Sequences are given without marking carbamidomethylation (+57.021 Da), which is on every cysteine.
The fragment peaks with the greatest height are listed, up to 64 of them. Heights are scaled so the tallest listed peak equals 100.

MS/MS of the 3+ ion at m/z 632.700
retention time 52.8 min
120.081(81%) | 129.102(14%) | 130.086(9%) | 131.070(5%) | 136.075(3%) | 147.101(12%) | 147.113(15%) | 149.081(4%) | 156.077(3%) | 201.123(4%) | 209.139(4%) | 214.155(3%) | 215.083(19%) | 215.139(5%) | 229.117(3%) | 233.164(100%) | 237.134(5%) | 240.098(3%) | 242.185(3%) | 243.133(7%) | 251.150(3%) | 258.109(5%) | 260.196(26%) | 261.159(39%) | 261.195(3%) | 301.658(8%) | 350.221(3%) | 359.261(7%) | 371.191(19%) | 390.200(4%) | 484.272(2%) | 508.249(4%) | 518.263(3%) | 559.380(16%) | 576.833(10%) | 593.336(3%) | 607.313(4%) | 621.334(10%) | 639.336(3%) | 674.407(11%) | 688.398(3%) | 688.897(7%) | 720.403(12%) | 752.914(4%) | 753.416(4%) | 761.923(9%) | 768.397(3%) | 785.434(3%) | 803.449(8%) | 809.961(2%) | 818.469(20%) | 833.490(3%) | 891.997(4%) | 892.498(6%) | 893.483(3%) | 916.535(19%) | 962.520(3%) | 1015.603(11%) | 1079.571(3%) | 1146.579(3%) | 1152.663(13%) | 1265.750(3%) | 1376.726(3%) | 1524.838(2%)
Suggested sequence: LFLEQIHVLEN[Deamidated]SLVLK
Estimated confidence: 0.99
Elemental formula: C89H146N20O25
Theoretical neutral mass: 1895.0768 Da
Share of listed intensity explained: 81%
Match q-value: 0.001
Order taken from the database: E4-Q5, S12-L13
Fragment ions: 147.113: y1 +K | 260.196: y2 +L | 359.261: y3 +V | 559.380: y5 +SL | 674.407: y6 +N[Deamidated] | 803.449: y7 +E | 916.535: y8 +L | 1015.603: y9 +V | 1152.663: y10 +H | 576.833: y10++ | 1265.750: y11 +I | 761.923: y13++ +EQ | 818.469: y14++ +L | 891.997: y15++ +F | 261.159: b2 +LF | 129.102: y1-H2O | 130.086: y1-NH3 | 242.185: y2-H2O | 785.434: y7-H2O | 688.398: y12-H2O++ | 688.897: y12-NH3++ | 752.914: y13-H2O++ | 753.416: y13-NH3++ | 233.164: a2 | 201.123: internal SL | 209.139: internal HV-CO | 215.139: internal LE-CO | 237.134: internal HV | 240.098: internal EQ-H2O | 243.133: internal LE | 251.150: internal IH | 258.109: internal EQ | 350.221: internal IHV | 371.191: internal LEQ | 390.200: internal FLE | 508.249: internal EQIH | 518.263: internal FLEQ | 120.081: Imm-F | 892.498: y15++ isotope

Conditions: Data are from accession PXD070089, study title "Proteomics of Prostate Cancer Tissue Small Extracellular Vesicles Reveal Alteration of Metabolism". Origin (species): Mus musculus. sEVs isolated by ultracentrifugation with an iodixanol cushion; urea lysis, reduction and alkylation, acetone precipitation, trypsin digestion, C18 desalting; label-free LC-MS/MS on a Q Exactive HF. Sample conditions: material: prostate tissue small extracellular vesicles; extract: ultracentrifugation with iodixanol density cushion. Proteins were cut into peptides with trypsin. Note that the data were acquired on Q Exactive HF with HCD fragmentation.